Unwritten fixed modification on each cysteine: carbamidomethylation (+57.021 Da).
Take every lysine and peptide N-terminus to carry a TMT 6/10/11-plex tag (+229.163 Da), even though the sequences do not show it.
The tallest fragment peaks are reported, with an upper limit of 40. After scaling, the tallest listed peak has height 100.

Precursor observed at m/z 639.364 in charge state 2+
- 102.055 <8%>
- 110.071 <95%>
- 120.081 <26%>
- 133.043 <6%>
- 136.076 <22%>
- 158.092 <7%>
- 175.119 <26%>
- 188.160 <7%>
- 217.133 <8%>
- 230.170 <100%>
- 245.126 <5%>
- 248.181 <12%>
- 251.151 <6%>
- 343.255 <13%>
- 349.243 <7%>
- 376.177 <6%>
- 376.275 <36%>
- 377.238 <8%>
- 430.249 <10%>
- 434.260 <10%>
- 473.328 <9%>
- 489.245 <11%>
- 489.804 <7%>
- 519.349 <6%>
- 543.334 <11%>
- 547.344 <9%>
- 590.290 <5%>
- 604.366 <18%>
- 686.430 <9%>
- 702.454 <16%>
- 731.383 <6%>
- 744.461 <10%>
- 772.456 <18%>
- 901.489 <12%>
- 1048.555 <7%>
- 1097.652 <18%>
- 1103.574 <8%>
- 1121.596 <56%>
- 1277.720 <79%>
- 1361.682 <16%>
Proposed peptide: FGLGPAPFSR (very strong, 99%)
PTMs: only the fixed ones
Monoisotopic mass: 1276.7131 Da
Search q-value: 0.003
From protein: Acyl-coenzyme A diphosphatase NUDT19 (NUDT19, A8MXV4)
Protein positions: 89-98
Order not shown by the fragments: P5-A6, P7-S9
Marked peaks: 120.081 is F immonium; 158.092 is y1-NH3; 175.119 is y1; 230.170 is cleaved tag; 245.126 is y2-NH3; 349.243 is a1; 377.238 is b1; 434.260 is b2; 489.245 is y4-NH3; 519.349 is a3; 547.344 is b3; 604.366 is b4; 731.383 is y7; 744.461 is a6; 772.456 is b6; 901.489 is y9; 1277.720 is precursor

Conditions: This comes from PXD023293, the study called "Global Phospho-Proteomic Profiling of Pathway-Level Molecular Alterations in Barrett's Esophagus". Organism of origin: Homo sapiens. Sample conditions: material: esophageal biopsy; multiplexed: Barrett's esophagus, paired adjacent normal and non-Barrett's control biopsies. Digest: trypsin. Which instrument? Q Exactive HF-X. Multiply charged fragments may be listed at their singly charged m/z, since the data were charge-deconvoluted.